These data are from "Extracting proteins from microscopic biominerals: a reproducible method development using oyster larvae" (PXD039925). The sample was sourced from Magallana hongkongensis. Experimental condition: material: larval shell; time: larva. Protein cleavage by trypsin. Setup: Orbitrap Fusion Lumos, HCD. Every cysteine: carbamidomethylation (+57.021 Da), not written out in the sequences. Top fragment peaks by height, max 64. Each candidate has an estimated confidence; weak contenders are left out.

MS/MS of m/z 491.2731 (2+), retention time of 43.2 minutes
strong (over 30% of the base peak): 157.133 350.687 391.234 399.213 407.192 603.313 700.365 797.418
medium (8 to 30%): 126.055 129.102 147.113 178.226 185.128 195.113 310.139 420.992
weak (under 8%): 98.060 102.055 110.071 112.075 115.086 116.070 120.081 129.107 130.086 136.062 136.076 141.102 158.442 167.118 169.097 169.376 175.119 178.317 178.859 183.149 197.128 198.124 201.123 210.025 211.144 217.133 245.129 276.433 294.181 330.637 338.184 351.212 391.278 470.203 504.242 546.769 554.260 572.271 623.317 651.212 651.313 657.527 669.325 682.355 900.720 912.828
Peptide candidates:
1. AIPPPDPFK: secure, 99%
Modifications: none
Precursor mass error: -1.5 ppm
Explained peaks:
120.081: imm F
129.102: y1-H2O
130.086: y1-NH3
147.113: y1
157.133: a2
167.118: b2-H2O
183.149: int. IP-CO
185.128: b2
195.113: int. PP
211.144: int. IP
217.133: int. PF-CO
245.129: int. PF
294.181: y2
310.139: int. PPD
350.687: y6++
391.234: y3
399.213: y7++
407.192: int. PPPD
504.242: int. PPPDP
554.260: int. PPDPF
603.313: y5
651.313: int. PPPDPF
682.355: y6-H2O
700.365: y6
797.418: y7